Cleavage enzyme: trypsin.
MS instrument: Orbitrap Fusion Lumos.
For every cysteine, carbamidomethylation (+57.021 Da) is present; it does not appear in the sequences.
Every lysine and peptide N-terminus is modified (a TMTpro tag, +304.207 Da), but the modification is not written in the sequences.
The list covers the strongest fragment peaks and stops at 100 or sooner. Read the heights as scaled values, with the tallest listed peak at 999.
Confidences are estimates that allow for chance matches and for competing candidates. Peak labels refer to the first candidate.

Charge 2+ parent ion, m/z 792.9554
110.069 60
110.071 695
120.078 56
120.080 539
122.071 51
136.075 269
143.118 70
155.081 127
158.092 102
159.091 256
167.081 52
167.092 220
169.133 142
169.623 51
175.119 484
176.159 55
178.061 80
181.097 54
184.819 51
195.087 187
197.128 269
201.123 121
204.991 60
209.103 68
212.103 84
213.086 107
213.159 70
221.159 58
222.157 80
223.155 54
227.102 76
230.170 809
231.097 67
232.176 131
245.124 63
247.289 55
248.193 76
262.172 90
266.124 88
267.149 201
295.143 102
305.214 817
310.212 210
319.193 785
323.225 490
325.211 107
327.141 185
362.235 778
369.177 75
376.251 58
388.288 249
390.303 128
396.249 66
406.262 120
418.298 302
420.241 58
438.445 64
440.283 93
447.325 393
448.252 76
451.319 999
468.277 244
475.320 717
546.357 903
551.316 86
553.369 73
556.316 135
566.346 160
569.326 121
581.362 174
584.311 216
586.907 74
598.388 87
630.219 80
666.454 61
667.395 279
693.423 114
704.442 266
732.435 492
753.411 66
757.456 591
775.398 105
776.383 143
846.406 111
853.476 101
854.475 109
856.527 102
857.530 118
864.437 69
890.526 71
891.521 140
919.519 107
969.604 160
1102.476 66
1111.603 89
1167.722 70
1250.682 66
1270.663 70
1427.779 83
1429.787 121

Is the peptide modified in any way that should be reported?
No, there is none to report.

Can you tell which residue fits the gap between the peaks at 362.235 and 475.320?
Measured gap 113.085 versus residue mass 113.084: a match to leucine or isoleucine (L/I).

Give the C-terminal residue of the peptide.
K, that is, lysine.

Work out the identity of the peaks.
y1 +K = 451.319 | y2 +D = 566.346 | y3 +T = 667.395 | y4 +W = 853.476 | b1 +G = 362.235 | b2 +I = 475.320 | b3 +A = 546.357 | b4 +W = 732.435 | a2 = 447.325 | a4 = 704.442 | W immonium = 159.091 | cleaved tag = 305.214 | y4 M+1 = 854.475

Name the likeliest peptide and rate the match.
{"GIAWWTDK": 0.99}

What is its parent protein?
Cell cycle control protein 50A (Tmem30a, Q8VEK0), residues 205 to 212.